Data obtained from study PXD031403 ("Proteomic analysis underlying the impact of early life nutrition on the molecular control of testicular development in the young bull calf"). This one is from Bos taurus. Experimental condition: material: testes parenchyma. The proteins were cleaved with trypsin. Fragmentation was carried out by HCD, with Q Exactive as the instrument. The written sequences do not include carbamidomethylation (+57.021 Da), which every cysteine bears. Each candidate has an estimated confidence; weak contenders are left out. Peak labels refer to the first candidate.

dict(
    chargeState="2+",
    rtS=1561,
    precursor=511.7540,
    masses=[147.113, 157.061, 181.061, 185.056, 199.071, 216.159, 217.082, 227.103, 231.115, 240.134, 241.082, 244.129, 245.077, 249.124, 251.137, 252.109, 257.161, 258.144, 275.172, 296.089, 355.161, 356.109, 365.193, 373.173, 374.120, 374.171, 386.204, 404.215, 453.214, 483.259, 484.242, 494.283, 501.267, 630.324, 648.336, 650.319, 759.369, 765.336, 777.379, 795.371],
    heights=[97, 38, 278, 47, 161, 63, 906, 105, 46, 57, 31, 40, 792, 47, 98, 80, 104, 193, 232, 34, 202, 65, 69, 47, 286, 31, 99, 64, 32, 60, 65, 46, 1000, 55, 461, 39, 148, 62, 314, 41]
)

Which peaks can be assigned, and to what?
{"147.113": "y1+", "404.215": "y3+", "648.336": "y5+", "795.371": "y6+", "258.144": "y2-H2O+", "386.204": "y3-H2O+", "630.324": "y5-H2O+", "453.214": "y7-H2O++"}

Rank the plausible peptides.
  VQM[Oxidation]MLQEK: 85%
  VQM[Oxidation]MLEQK: 15%

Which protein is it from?
Nesprin-2 (SYNE2, F1MF78), residues 4336 to 4343.

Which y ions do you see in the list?
y1, y3, y5 and y6.

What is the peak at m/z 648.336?
m/z 648.336 represents y5+, namely the last 5 residues (MLQEK), charge 1+.